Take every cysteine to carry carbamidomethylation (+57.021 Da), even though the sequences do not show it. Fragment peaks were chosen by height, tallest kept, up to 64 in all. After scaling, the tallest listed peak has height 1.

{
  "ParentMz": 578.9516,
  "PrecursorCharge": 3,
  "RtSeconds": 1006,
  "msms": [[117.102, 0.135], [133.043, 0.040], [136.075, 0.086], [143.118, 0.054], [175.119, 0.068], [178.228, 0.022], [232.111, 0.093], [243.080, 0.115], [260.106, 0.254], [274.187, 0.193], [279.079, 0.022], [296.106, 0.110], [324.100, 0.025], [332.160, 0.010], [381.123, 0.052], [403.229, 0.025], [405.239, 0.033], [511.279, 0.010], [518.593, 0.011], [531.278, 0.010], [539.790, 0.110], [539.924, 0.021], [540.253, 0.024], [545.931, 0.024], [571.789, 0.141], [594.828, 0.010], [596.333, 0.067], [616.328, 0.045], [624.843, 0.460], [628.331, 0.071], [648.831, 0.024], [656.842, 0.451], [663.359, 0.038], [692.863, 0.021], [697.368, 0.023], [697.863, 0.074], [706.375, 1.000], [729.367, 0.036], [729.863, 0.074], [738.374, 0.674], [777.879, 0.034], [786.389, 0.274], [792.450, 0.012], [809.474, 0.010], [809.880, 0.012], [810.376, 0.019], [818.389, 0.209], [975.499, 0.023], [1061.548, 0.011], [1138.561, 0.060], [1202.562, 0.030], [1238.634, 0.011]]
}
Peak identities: 175.12 y1 +R | 274.19 y2 +V | 403.23 y3 +E | 809.47 y6 +HLR | 405.24 y6^2 | 571.79 y9^2 +GM[+15.9949]E | 628.33 y10^2 +L | 656.84 y11^2 +G | 738.37 y12^2 +Y | 818.39 y13^2 +C | 545.93 y13^3 | 260.11 b2 +VC | 792.45 y6-17 | 539.79 y9-64^2 | 1238.63 y10-17 | 596.33 y10-64^2 | 624.84 y11-64^2 | 706.38 y12-64^2 | 729.37 y12-18^2 | 729.86 y12-17^2 | 786.39 y13-64^2 | 809.88 y13-17^2 | 232.11 a2 | 296.11 internal CY-28 | 324.10 internal CY | 381.12 internal CYG | 133.04 Imm-C(cam) | 136.08 Imm-Y | 810.38 y13-17^2 M+1
Best match: VCYGLGM[+15.9949]EHLREVR [near certain, 99%]
Formula: C73H119N23O22S2
Calculated monoisotopic mass: 1733.8341 Da
Precursor error: -0.7 ppm
Matched intensity: 85%
Bonds covered: 9 of 13
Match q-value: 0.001
Protein's organism: Homo sapiens

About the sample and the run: The sample material stems from Homo sapiens. Digestion protease: trypsin. Spectra were acquired by HCD fragmentation; the instrument was Orbitrap Fusion.